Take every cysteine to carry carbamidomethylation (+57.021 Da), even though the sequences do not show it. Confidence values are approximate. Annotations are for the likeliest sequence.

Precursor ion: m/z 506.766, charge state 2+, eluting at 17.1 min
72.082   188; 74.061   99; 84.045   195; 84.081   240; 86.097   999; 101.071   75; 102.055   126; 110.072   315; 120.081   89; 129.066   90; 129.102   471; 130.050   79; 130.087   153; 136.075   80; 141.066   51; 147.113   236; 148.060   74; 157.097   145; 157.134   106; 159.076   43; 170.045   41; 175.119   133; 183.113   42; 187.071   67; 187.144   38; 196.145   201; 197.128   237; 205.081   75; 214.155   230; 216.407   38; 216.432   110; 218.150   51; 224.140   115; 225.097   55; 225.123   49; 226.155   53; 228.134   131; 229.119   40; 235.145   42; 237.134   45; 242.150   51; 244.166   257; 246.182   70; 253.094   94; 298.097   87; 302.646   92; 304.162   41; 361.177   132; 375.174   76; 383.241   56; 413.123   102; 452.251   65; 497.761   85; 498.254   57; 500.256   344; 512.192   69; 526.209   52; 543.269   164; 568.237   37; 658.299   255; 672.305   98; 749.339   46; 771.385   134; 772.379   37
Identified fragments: V immonium at 72.082, Q-NH3 immonium at 84.045, K-NH3 immonium at 84.081, L/I immonium at 86.097, a(1) at 101.071, H immonium at 110.072, y(1)-H2O at 129.102, y(1)-NH3 at 130.087, y(1) at 147.113, a(2) at 214.155, b(2)-H2O at 224.140, b(2)-NH3 at 225.123, int ID at 229.119, int HV at 237.134, b(2) at 242.150, y(2) at 246.182, int CH at 298.097, b(6)-H2O++ at 375.174, y(3) at 383.241, int DCH at 413.123, b(4)-H2O at 452.251, prec-H2O++ at 497.761, prec-NH3++ at 498.254, int DCHV at 512.192, int IDCH at 526.209, y(4) at 543.269, y(5) at 658.299, b(6)-H2O at 749.339, y(6) at 771.385
Ranked matches:
1. QLIDCHVK (secure, 99%)
Molecular formula: C43H73N13O13S; Theoretical neutral mass: 1011.5172 Da; Cleavages seen: 6 of 7; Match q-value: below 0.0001

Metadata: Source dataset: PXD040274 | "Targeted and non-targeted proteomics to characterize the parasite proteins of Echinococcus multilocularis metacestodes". The sample analysed here came from Echinococcus multilocularis. Conditions of this sample: material: metacestode vesicle tissue; method: nanoLC C18, Q Exactive, data-dependent label-free. Digestion enzyme: trypsin. Ion dissociation was performed by HCD.